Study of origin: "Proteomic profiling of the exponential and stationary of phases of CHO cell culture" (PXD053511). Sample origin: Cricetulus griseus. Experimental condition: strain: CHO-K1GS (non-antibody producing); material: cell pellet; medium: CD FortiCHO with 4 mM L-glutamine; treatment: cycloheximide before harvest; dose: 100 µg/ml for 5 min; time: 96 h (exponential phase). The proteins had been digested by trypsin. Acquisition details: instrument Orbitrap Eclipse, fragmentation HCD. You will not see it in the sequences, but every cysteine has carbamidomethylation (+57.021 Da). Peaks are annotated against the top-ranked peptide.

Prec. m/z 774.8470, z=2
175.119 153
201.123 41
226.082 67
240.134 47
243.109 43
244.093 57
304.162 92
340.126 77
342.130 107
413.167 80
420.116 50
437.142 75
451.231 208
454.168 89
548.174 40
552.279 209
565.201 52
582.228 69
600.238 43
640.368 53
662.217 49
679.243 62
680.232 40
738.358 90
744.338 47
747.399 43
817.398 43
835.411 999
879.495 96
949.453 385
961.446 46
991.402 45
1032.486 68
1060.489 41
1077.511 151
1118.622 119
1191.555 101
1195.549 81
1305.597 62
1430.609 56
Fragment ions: 175.119 y1; 304.162 y2; 451.231 y3; 552.279 y4; 738.358 y5; 835.411 y6; 949.453 y7; 1077.511 y8; 1191.555 y9; 1305.597 y10; 244.093 b2; 600.238 b5; 817.398 y6-H2O; 1060.489 y8-NH3; 226.082 b2-H2O; 340.126 b3-H2O; 454.168 b4-H2O; 582.228 b5-H2O; 243.109 int. NQ
First choice: ENNNQNPWTFER (very high, 99%)
Modifications: none; Elemental formula: C66H93N21O23; Monoisotopic mass: 1547.6753 Da; Mass error: +2.7 ppm; Matched intensity: 70%; Bonds covered: 10 of 11; Precursor neutral mass: 1547.679 Da; Residues whose order the peaks leave open: E1-N2